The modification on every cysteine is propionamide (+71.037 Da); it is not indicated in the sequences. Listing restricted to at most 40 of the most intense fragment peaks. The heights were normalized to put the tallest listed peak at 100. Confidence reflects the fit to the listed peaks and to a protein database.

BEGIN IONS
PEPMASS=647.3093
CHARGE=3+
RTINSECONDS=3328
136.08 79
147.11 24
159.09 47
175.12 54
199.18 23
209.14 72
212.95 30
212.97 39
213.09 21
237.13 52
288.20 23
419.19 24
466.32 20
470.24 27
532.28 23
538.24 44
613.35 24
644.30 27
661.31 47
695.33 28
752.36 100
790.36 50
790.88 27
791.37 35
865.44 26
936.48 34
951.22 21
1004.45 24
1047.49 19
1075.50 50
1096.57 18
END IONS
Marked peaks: 175.12: y1 +R; 419.19: y3 +ED; 532.28: y4 +L; 695.33: y5 +Y; 752.36: y6 +G; 865.44: y7 +L; 936.48: y8 +A; 466.32: b4; 613.35: b5 +M(+15.99); 1004.45: b8 +M(+15.99)DE; 1075.50: b9 +A; 538.24: b9++; 136.08: imm. Y
First choice: RLPVM(+15.99)M(+15.99)DEALGYLEDR (prob. 0.90)
Share of listed intensity explained: 47%
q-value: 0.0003
From protein: Dolichyl-phosphate beta-glucosyltransferase (ALG5, A0AAA9RXW3)
Precursor neutral mass: 1938.906 Da

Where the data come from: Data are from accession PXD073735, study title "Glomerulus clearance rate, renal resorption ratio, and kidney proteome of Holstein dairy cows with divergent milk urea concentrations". This one is from Bos taurus. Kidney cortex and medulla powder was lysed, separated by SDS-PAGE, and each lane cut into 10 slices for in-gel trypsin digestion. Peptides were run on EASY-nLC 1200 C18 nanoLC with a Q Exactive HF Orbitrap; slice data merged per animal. Experimental condition: strain: German Holstein; material: kidney cortex and medulla; medium: total mixed ration, 15% crude protein. Digestion was done with trypsin. These spectra were measured on Q Exactive HF.